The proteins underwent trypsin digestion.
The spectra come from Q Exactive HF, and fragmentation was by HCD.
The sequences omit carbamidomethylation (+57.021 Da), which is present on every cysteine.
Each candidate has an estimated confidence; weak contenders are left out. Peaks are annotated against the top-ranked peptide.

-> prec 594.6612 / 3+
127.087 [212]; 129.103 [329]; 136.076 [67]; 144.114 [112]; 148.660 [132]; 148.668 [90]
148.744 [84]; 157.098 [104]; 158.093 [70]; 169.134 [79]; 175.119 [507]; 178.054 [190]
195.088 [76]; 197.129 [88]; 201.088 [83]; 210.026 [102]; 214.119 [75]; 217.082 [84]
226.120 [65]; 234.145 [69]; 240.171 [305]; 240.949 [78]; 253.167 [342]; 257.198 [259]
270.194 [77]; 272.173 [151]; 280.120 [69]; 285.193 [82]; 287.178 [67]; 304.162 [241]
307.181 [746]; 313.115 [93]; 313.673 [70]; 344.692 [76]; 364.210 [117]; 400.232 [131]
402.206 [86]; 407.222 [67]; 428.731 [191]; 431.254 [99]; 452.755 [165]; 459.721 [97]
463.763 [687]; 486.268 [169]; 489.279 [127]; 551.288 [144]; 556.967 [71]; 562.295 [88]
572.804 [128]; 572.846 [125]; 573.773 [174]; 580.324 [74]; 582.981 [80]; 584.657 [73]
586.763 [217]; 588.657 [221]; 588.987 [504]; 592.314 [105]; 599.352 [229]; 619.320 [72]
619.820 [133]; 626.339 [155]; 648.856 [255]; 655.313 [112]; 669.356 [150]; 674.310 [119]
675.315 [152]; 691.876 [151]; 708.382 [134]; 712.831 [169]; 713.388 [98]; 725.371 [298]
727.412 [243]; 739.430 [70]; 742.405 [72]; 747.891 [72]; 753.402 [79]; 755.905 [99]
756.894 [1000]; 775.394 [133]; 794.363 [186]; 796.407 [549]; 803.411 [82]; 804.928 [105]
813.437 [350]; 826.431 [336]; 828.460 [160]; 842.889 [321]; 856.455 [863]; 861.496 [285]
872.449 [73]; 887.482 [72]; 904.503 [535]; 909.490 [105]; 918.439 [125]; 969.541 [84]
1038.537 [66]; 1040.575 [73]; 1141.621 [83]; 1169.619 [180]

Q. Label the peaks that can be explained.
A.
756.894: y13(2+)
856.455: b7
307.181: y5(2+)
463.763: y8(2+)
796.407: y7-NH3
175.119: y1
588.987: parent-NH3(3+)
813.437: y7
253.167: b2-NH3
826.431: y14-NH3(2+)
725.371: y6-NH3
648.856: y11(2+)
727.412: b6
599.352: b5
588.657: parent-H2O(3+)
127.087: b2-NH3(2+)
428.731: b7(2+)
1169.619: b10
486.268: b4
828.460: a7
272.173: y2
691.876: b12(2+)
400.232: y3
364.210: b6(2+)
909.490: y8-NH3
592.314: y10(2+)
755.905: b13(2+)
969.541: b8
217.082: internal-SE
1141.621: a10
201.088: internal-AE
270.194: b2
1040.575: b9
742.405: y6
747.891: y13-H2O(2+)
556.967: y14(3+)
158.093: y1-NH3
407.222: y7(2+)
1038.537: y9-NH3
226.120: internal-QP

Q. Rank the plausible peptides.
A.
1. IRSEIQEIAEGRQPR: very high, 99%